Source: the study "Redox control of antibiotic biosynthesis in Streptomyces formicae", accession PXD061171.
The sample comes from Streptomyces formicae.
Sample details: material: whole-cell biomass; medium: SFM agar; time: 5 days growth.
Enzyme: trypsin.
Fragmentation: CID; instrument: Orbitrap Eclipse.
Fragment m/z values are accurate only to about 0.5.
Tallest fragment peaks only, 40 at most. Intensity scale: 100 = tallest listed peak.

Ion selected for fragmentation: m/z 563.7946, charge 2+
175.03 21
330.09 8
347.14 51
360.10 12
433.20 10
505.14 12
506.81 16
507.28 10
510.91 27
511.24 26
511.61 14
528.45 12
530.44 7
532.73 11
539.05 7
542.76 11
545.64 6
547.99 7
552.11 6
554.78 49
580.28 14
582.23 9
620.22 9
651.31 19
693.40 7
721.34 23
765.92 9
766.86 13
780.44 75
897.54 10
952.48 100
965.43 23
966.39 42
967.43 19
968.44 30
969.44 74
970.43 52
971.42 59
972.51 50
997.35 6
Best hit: [TMTpro]-GAFAEGDR 99%
Molecular formula: C42[13C]7H76N12[15N]2O16 | Theoretical neutral mass: 1125.5739 Da | Mass error: +0.6 ppm | Matched intensity: 36% | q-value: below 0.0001 | Organism: Streptomyces formicae | Neutral mass: 1125.575 Da | Stretches of unproven order: G1-A2, G6-D7
Peak labels: 175.03 is y1 | 347.14 is y3 | 433.20 is b2 | 580.28 is b3 | 651.31 is b4 | 780.44 is b5 | 952.48 is b7 | 330.09 is y3-NH3 | 554.78 is prec-H2O^2+